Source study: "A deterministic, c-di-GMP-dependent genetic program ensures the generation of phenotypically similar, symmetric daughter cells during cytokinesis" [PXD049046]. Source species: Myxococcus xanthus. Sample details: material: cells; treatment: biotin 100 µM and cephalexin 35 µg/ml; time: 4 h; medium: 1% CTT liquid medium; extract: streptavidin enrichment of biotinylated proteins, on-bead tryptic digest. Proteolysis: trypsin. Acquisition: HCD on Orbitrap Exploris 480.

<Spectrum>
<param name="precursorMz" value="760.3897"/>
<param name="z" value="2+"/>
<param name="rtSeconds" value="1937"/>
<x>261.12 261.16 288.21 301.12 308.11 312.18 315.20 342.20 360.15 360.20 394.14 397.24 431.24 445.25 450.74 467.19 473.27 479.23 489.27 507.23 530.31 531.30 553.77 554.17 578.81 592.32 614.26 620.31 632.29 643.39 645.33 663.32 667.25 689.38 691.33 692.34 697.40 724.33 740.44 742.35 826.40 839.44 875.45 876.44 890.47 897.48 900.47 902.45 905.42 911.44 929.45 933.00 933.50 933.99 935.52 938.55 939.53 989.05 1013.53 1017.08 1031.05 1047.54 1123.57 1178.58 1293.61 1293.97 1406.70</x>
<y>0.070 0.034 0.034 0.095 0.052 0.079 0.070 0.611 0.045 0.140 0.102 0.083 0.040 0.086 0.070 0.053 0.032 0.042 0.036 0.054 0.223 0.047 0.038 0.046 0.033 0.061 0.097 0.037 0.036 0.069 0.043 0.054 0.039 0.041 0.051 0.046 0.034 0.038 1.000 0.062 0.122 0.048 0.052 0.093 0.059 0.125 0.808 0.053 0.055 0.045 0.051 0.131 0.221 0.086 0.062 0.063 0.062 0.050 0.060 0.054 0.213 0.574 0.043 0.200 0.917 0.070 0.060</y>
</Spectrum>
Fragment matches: int FC(cam) = 308.11, b3 = 342.20, y3 = 360.20, int DMF = 394.14, y8^2 = 450.74, int IDMF = 507.23, y5 = 530.31, int DMFC(cam) = 554.17, a5 = 592.32, b5 = 620.31, y6 = 643.39, y7 = 740.44, y8 = 900.47, y9 = 1047.54, y10 = 1178.58, y11 = 1293.61, y12 = 1406.70
Peptide candidates: {"IIDMFC(cam)PIGLGQR": "confident, 99%"}
Modified residues: carbamidomethylation on C6; Calculated monoisotopic mass: 1518.7687 Da; Mass error: -2.5 ppm; Intensity explained: 61%; Bond coverage: 9 of 12; Organism: Myxococcus xanthus; Observed mass: 1518.765 Da